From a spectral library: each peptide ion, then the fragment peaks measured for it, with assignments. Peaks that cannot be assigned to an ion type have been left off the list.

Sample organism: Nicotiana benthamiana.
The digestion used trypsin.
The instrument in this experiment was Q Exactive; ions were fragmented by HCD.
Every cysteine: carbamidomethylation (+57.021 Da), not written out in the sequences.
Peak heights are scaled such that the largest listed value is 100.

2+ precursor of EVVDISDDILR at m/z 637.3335
175.119 | 21 y1
187.108 | 8 int. VD-CO
199.181 | 11 int. IL-CO
201.123 | 85 a2
211.108 | 14 b2-H2O
215.103 | 21 int. VD
227.175 | 5 int. IL
229.118 | 41 b2
288.203 | 7 y2
310.176 | 10 b3-H2O
328.186 | 5 b3
401.288 | 13 y3
425.203 | 17 b4-H2O
443.215 | 8 b4
516.314 | 16 y4
631.343 | 15 y5
718.372 | 100 y6
831.456 | 50 y7
946.483 | 96 y8
1045.550 | 70 y9
Chance of being right: 99%